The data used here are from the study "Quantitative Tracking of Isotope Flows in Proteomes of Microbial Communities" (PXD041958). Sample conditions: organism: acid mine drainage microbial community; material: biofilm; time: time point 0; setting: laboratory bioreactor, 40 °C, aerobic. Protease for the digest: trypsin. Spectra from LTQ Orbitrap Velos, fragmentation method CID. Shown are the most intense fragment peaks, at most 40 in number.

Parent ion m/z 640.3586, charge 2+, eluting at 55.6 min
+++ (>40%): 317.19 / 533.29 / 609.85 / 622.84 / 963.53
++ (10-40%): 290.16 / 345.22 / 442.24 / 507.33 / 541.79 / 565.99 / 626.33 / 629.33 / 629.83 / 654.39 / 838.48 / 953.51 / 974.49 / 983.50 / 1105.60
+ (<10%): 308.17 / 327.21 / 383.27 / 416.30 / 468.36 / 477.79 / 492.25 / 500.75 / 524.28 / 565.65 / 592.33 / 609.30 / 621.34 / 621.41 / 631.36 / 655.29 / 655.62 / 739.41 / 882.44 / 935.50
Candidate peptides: {"GIRDVLPPDAAR": "99%"}
Elemental formula: C55H94N18O17 | Share of listed intensity explained: 43% | Backbone bonds with an ion: 6 of 11 | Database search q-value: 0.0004
Assignments: 317.19 = y3, 327.21 = b3, 442.24 = b4, 524.28 = b5-NH3, 609.30 = y6-NH3, 626.33 = y6, 631.36 = precursor-H2O++, 654.39 = b6, 739.41 = y7, 838.48 = y8, 935.50 = y9-H2O, 953.51 = y9, 963.53 = b9, 1105.60 = b11